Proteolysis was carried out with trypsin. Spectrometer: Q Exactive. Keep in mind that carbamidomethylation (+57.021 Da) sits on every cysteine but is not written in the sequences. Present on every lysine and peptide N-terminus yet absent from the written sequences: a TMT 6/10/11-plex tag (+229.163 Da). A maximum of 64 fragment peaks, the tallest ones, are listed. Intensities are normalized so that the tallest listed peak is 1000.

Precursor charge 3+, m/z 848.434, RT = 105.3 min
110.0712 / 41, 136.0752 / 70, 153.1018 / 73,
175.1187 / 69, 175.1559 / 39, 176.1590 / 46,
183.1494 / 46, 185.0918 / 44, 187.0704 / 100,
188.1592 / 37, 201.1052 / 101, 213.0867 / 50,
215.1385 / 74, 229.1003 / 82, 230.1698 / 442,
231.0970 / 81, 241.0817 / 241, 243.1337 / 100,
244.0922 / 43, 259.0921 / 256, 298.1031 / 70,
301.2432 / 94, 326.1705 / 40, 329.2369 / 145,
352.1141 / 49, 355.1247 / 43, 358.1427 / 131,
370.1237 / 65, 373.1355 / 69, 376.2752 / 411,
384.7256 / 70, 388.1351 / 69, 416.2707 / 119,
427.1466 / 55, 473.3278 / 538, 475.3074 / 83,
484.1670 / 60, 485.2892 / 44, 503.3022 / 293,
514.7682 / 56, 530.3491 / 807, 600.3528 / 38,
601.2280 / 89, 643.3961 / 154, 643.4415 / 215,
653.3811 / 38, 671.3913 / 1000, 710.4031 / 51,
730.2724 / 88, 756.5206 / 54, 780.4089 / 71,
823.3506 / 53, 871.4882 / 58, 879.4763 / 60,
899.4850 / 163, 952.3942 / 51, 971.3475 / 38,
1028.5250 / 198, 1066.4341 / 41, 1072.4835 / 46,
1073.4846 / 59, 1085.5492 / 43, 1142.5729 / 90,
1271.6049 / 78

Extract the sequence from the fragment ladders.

The precursor sits at m/z 848.434 with charge 3+, so the neutral mass is 2542.280 Da.

y ladder, starting at 19.018 for water plus a proton, read from the C-terminus:
y1 376.2752: +357.2574 = K(+229.16)
y2 473.3278: +97.0526 = P
y3 530.3491: +57.0213 = G
y5 756.5206: +226.1715 = tentatively L/I + L/I
MH+ exceeds the last y ion by 1786.77, corresponding to a gap, left open

b ions in order from the N-terminus, measured from a proton (1.007):
b1 329.2369: +328.2296 = V with the terminal +229.16
b2 416.2707: +87.0338 = S
b3 503.3022: +87.0315 = S
b4 600.3528: +97.0506 = P
b5 671.3913: +71.0385 = A
b7 899.4850: +228.0937 = possibly D + L/I, or E + V, or M + P, or N + N (order not shown)
b8 1028.5250: +129.0400 = E
b9 1085.5492: +57.0242 = G
b10 1142.5729: +57.0237 = G
b11 1271.6049: +129.0320 = E

Across the two ladders, b 1271.6049 to the complement of y 756.5206: 516.17 = a gap, left open

These steps get as far as VSSPA[228.0937]EGGE[516.17][226.1715]GPK, leaving the gaps open.

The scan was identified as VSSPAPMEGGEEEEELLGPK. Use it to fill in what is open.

PM accounts for the 228.0937 gap (calc. 228.093).
EEEE accounts for the 516.17 gap (calc. 516.170).
LL accounts for the 226.1715 gap (calc. 226.168).
Whole peptide: calculated 2542.288 Da, measured 2542.280.

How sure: almost certain, 99%
Fragment annotation: [(376.2752, "y1"), (473.3278, "y2"), (530.3491, "y3"), (756.5206, "y5"), (329.2369, "b1"), (416.2707, "b2"), (503.3022, "b3"), (600.3528, "b4"), (671.3913, "b5"), (899.4850, "b7"), (1028.5250, "b8"), (1085.5492, "b9"), (1142.5729, "b10"), (1271.6049, "b11"), (485.2892, "b3-H2O"), (653.3811, "b5-H2O"), (301.2432, "a1"), (475.3074, "a3"), (643.3961, "a5"), (871.4882, "a7"), (185.0918, "int(SP)"), (187.0704, "int(EG)"), (201.1052, "int(PM-CO)"), (215.1385, "int(EL-CO)"), (229.1003, "int(PM)"), (231.0970, "int(EE-CO)"), (241.0817, "int(EE-H2O)"), (243.1337, "int(EL)"), (244.0922, "int(EGG)"), (259.0921, "int(EE)"), (358.1427, "int(PME)"), (370.1237, "int(EEE-H2O)"), (373.1355, "int(EGGE)"), (388.1351, "int(EEE)"), (601.2280, "int(PMEGGE)"), (230.1698, "cleaved tag")]